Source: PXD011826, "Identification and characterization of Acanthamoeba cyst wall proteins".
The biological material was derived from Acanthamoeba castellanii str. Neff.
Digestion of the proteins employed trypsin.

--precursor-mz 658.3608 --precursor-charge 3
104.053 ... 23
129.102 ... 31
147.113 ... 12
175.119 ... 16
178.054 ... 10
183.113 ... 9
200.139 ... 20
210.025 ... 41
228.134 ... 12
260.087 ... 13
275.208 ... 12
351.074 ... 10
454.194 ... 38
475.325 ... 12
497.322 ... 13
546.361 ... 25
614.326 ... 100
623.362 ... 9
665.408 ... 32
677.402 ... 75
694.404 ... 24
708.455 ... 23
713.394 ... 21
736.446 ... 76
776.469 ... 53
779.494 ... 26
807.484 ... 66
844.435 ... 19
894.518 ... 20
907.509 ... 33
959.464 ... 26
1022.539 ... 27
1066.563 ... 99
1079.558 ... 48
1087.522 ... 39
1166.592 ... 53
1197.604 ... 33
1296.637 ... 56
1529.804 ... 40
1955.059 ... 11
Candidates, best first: {"LNRLPAAASGDMVMATVKK": 0.99}
Elemental formula: C84H149N25O25S2 | Theoretical neutral mass: 1972.0598 Da | Bonds covered: 14 of 18 | Source protein: 60S ribosomal protein L23, putative (ACA1_203760, L8GW62) | Order taken from the database: L1-N2, R3-L4, P5-A6, T16-V17
Peak annotations: 147.11 y1; 275.21 y2; 475.33 y4; 546.36 y5; 677.40 y6; 776.47 y7; 907.51 y8; 1022.54 y9; 1079.56 y10; 1166.59 y11; 228.13 b2; 497.32 b4; 665.41 b6; 736.45 b7; 807.48 b8; 894.52 b9; 1066.56 b11; 1197.60 b12; 129.10 y1-H2O; 200.14 a2; 708.46 a7; 779.49 a8; 260.09 internal SGD; 104.05 M immonium